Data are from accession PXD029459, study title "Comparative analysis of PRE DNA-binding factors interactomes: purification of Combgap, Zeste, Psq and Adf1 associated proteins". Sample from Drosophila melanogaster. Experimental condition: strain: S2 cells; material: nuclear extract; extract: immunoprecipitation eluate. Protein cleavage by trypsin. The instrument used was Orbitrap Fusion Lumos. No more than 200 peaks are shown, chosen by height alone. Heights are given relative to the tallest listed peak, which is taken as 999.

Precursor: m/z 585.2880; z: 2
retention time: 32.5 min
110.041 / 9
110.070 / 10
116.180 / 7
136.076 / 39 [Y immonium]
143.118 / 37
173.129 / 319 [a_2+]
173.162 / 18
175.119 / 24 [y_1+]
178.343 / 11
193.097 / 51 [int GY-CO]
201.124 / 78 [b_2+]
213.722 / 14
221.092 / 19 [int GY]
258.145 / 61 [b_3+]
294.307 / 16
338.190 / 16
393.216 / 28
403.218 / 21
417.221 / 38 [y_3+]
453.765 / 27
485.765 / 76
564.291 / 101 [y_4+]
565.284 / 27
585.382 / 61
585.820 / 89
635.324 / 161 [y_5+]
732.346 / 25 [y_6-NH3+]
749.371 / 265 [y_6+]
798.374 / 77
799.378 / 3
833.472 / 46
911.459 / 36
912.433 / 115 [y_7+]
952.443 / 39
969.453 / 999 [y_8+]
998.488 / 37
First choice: SIGYNAFQNR (firm, 99%)
PTMs: none | Precursor error: -0.9 ppm | Intensity explained: 77% | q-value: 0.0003 | Measured neutral mass: 1168.561 Da